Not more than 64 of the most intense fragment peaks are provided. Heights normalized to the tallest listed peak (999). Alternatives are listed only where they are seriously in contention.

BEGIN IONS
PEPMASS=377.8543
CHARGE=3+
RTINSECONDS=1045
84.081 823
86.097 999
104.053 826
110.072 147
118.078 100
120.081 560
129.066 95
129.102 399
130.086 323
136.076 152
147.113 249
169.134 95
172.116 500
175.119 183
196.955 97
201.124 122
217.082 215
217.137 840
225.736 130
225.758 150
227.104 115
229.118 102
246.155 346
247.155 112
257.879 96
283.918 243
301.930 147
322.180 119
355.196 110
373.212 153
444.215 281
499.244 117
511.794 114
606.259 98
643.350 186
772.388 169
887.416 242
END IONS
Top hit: MIDENRPEK (prob. 99%)
Molecular formula: C46H78N14O17S
Mass error: +1.8 ppm
Bonds covered: 5 of 8
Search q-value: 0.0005
Precursor neutral mass: 1130.541 Da
Residues whose order the peaks leave open: M1-I2, N5-R6, P7-E8
Peak assignments:
| m/z | ion |
|---|---|
| 84.081 | imm. K-NH3 |
| 86.097 | imm. L/I |
| 104.053 | imm. M |
| 129.102 | y1-H2O |
| 130.086 | y1-NH3 |
| 147.113 | y1 |
| 201.124 | internal ID-CO |
| 217.137 | a2 |
| 227.104 | internal PE |
| 229.118 | internal ID |
| 322.180 | y5++ |
| 355.196 | y3-H2O |
| 373.212 | y3 |
| 444.215 | y7++ |
| 643.350 | y5 |
| 772.388 | y6 |
| 887.416 | y7 |

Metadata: The sample originates from Streptomyces peucetius subsp. caesius. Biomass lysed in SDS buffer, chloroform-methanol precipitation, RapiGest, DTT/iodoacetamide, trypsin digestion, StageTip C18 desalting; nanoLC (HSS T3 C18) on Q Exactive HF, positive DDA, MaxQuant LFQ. Protease: trypsin. MS2 spectra: HCD, acquired on Q Exactive HF.